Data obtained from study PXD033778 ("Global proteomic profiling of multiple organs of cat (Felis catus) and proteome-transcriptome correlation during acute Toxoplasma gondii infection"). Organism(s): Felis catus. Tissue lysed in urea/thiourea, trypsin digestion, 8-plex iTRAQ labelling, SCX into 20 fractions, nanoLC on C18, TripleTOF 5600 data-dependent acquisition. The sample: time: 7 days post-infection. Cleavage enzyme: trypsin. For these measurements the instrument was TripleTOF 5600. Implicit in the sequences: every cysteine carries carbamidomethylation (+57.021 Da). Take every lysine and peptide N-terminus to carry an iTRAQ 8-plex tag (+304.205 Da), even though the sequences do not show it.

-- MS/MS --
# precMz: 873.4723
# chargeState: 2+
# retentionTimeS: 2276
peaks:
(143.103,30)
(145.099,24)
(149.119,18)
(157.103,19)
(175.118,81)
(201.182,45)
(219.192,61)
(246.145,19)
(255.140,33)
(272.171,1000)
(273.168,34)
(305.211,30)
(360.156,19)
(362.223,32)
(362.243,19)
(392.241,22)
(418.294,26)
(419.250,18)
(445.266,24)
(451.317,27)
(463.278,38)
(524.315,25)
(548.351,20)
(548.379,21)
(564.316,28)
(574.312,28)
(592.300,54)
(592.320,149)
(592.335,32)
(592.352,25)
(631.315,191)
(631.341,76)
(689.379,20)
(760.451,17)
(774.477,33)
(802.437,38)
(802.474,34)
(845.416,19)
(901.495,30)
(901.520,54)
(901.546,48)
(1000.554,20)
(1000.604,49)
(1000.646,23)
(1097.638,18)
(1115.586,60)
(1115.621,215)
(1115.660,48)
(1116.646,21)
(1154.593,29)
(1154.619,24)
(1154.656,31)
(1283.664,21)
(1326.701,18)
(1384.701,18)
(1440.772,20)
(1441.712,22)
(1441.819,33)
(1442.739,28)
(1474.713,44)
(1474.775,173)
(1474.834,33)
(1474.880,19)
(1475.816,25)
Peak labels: y2 at 272.171; b8 at 1115.621; y5 at 631.315; b11 at 1474.775; b3 at 592.320; y1 at 175.118; b6 at 901.520; b7 at 1000.604; b2 at 463.278; b5 at 802.474; intact tag at 305.211; b3-18 at 574.312; b2-18 at 445.266; y10 at 1154.619; y11 at 1283.664; b4 at 689.379; y7 at 845.416; int DPF at 360.156; y12 at 1384.701
ID: GTEPIVVDPFDPR (confidence 99%)
Chemical formula: C72[13C]7H124N19[15N]O24
Calculated mass: 1744.9303 Da
Precursor error: -0.1 ppm
Matched intensity: 62%
Cleavages seen: 10 of 12
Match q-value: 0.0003
Measured neutral mass: 1744.930 Da
Order taken from the database: P9-D11